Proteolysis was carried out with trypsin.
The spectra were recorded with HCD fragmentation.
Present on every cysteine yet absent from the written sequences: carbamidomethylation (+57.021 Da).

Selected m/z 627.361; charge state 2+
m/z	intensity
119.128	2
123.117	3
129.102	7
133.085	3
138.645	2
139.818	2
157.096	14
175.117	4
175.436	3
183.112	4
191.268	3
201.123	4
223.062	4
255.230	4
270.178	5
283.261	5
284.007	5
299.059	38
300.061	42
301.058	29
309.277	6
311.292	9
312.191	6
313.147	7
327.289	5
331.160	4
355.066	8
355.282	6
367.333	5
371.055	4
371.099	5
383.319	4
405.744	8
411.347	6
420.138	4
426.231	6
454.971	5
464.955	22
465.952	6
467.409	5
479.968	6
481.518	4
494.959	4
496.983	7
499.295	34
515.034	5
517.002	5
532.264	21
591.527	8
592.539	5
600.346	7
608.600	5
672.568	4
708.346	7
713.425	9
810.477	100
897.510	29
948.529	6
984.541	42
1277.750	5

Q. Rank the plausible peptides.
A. GVLSSPLTPLNR - near certain

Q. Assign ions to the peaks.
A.
- a2, 129.102
- b2, 157.096
- y1, 175.117
- int(LS-18), 183.112
- int(LS), 201.123
- b3, 270.178
- int(PLT), 312.191
- y7^2, 405.744
- b5-18, 426.231
- y4, 499.295
- y5, 600.346
- y6, 713.425
- y7, 810.477
- y8, 897.510
- y9, 984.541

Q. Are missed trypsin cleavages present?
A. Zero missed sites.